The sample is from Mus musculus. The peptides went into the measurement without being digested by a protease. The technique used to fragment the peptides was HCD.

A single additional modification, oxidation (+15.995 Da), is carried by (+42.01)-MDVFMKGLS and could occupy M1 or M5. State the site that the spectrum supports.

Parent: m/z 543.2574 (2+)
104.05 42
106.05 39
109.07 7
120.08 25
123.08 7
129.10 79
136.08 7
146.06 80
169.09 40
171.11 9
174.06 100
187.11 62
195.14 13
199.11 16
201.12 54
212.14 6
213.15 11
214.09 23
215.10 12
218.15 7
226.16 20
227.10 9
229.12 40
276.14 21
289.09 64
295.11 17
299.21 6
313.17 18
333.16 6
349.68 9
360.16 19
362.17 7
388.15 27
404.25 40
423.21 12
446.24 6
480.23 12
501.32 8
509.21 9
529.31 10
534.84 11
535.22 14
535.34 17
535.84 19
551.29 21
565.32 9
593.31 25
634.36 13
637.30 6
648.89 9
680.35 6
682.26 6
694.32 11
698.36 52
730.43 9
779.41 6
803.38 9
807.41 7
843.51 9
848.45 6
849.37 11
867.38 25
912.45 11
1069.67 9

When tested against b1+ at 174.06, b2+ at 289.09 and y6+ at 698.36, the placement at M5 holds and the placement at M1 does not. The modification lies on M5, hence (+42.01)-MDVFM(+15.99)KGLS.

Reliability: 99%
Fragment assignments: 104.05 immonium M | 106.05 y1+ | 120.08 immonium F | 146.06 a1+ | 171.11 int GL | 174.06 b1+ | 187.11 int DV-CO | 201.12 y2-H2O+ | 215.10 int DV | 276.14 int M(+15.99)K | 289.09 b2+ | 295.11 int FM(+15.99) | 299.21 int KGL | 333.16 int M(+15.99)KG | 349.68 y6++ | 360.16 a3+ | 362.17 int DVF | 388.15 b3+ | 404.25 y4+ | 423.21 int FM(+15.99)K | 446.24 int M(+15.99)KGL | 480.23 int FM(+15.99)KG | 509.21 int DVFM(+15.99) | 535.22 b4+ | 551.29 y5+ | 634.36 y6-CH4SO+ | 680.35 y6-H2O+ | 682.26 b5+ | 698.36 y6+ | 779.41 y7-H2O+ | 803.38 b7-CH4SO+ | 848.45 y8-CH4SO+ | 849.37 b7-H2O+ | 867.38 b7+ | 912.45 y8+